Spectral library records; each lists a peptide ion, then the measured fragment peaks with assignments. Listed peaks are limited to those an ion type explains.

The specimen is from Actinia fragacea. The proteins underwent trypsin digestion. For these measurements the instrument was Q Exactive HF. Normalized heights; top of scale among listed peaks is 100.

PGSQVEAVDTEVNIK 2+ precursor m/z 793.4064
129.102 94 y1-H2O
130.086 41 y1-NH3
147.112 100 y1
242.113 34 b3
260.197 24 y2
357.212 26 y3-NH3
370.171 95 b4
374.238 43 y3
387.187 27 internal-AVDT
441.244 31 a5
469.239 65 b5
473.306 34 y4
598.280 42 b6
703.392 31 y6
818.421 45 y7
988.527 50 y9
1113.490 27 b11
1117.564 63 y10
1216.632 37 y11
1344.699 29 y12
Confidence: 0.99

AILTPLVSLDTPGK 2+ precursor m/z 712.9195
129.102 21 y1-H2O
130.086 18 y1-NH3
147.112 37 y1
157.133 63 a2
183.112 8 internal-SL-H2O
183.149 11 internal-PL-CO
185.128 70 b2
185.164 16 internal-LV-CO
187.143 15 internal-LT-CO
201.123 15 internal-SL
211.143 13 internal-PL
213.159 10 internal-LV
215.138 29 internal-LT
298.212 33 b3
301.187 29 y3
310.212 13 internal-PLV
371.154 9 internal-DTPG
399.259 17 b4
402.234 17 y4
513.793 22 y10²⁺
564.316 9 y11²⁺
625.354 12 internal-PLVSLD
717.377 28 y7
816.440 23 y8
1008.568 10 y10-H2O
1026.580 100 y10
1127.623 20 y11
1240.702 10 y12
Confidence: 0.99

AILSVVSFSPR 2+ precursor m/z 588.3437
120.081 18 imm. F
157.133 67 a2
159.112 5 internal-SV-CO
173.128 7 internal-LS-CO
175.118 10 y1
183.112 5 internal-LS-H2O
185.128 70 b2
187.107 7 internal-SV
199.180 11 internal-IL-CO
201.123 20 internal-LS
227.175 4 internal-IL
255.144 12 y2-NH3
272.170 8 y2
282.180 13 internal-LSV-H2O
298.211 11 b3
300.190 7 internal-LSV
359.202 9 y3
367.232 16 b4-H2O
385.243 8 b4
466.300 7 b5-H2O
506.270 14 y4
593.301 51 y5
692.369 100 y6
791.438 23 y7
860.461 8 y8-H2O
878.469 80 y8
991.553 53 y9
Confidence: 0.99